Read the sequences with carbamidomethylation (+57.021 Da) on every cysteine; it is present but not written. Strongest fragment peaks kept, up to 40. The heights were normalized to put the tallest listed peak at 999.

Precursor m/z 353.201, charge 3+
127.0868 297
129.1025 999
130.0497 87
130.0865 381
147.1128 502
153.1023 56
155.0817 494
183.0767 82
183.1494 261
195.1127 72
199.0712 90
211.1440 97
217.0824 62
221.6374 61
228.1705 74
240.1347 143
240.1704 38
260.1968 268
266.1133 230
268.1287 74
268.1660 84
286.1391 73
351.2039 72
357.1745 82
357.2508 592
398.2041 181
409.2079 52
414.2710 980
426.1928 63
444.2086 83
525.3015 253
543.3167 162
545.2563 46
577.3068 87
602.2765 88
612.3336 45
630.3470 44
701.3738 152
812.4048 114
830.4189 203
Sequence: VKEASEGPLK
Certainty: 0.99
Modifications: none
Molecular formula: C46H80N12O16
Calculated monoisotopic mass: 1056.5815 Da
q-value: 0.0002
From protein: Glyceraldehyde-3-phosphate dehydrogenase (410122, A0A088AHC8)
Residues: 259-268
Neutral mass: 1056.581 Da
Residues the ladder does not order: V1-K2
Ions assigned: 127.0868 [int GP-28]; 129.1025 [y1-18]; 130.0865 [y1-17]; 147.1128 [y1]; 155.0817 [int GP]; 199.0712 [int SE-18]; 211.1440 [b2-17]; 217.0824 [int SE]; 228.1705 [b2]; 260.1968 [y2]; 268.1660 [int GPL]; 357.2508 [y3]; 414.2710 [y4]; 525.3015 [y5-18]; 543.3167 [y5]; 612.3336 [y6-18]; 630.3470 [y6]; 701.3738 [y7]; 812.4048 [y8-18]; 830.4189 [y8]

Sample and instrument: Species of origin: Apis mellifera. Proteins were proteolysed with trypsin. Tandem mass spectra were obtained on Q Exactive.